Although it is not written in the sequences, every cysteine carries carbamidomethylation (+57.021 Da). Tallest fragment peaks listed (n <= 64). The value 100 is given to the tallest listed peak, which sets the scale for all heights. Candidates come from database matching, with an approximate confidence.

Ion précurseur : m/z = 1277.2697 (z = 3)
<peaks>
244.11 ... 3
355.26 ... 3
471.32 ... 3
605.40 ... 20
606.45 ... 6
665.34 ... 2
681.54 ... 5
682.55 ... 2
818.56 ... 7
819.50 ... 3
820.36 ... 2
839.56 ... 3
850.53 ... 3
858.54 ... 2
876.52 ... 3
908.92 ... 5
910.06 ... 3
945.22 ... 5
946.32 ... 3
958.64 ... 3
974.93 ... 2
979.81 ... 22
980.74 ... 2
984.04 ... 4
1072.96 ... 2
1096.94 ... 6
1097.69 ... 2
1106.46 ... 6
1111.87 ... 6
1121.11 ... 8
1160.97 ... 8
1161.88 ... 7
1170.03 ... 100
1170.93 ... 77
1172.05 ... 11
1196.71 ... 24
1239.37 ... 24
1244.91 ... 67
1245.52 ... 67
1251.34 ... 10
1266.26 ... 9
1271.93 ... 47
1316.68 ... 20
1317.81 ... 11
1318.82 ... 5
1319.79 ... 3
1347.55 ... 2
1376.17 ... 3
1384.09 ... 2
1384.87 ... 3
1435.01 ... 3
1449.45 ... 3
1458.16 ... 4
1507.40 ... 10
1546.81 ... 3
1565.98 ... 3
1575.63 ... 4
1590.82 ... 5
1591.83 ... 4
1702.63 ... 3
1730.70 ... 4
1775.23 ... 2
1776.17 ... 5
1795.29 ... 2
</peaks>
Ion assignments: y2 at 244.11, y3-NH3 at 355.26, y4 at 471.32, y6 at 681.54, y6 13C at 682.55, y7 at 818.56, y7 13C at 819.50, y16 2+ at 839.56, y19-H2O 2+ or y19-NH3 2+ at 979.81, b23-H3PO4 2+ at 1170.03, b24-H2O 2+ at 1245.52, y24 2+ at 1251.34, b13-H3PO4 at 1316.68, b13-H3PO4 13C at 1317.81, y15 at 1590.82, y15 13C at 1591.83
Best candidate: S(ph)PQNSHSHSTPSSSVRPNSPSPTALAFGDHPIVQPK via the M+1 peak
Posterior probability: 0.45
Runners-up: SPQNSHSHSTPSSSVRPNS(ph)PSPTALAFGDHPIVQPK via the M+1 peak (0.10); SPQNSHSHST(ph)PSSSVRPNSPSPTALAFGDHPIVQPK via the M+1 peak (0.10); SPQNSHSHSTPSSSVRPNSPS(ph)PTALAFGDHPIVQPK via the M+1 peak (0.05)
The peaks do not settle the modification site.
Precursor neutral mass: 3828.787 Da (M+1 peak)

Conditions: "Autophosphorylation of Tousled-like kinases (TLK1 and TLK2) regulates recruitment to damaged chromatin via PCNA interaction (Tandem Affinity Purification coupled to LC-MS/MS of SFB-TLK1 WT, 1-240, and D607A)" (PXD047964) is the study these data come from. Sample origin: Homo sapiens. Sample conditions: strain: HEK293T; material: cells; treatment: tandem affinity purification with SFB-TLK1 bait; extract: streptavidin and S-protein affinity purified complexes. Peptides were produced with trypsin as the protease. The mass spectrometer was Orbitrap Fusion Lumos. Expect fragment mass errors of up to 0.5 m/z.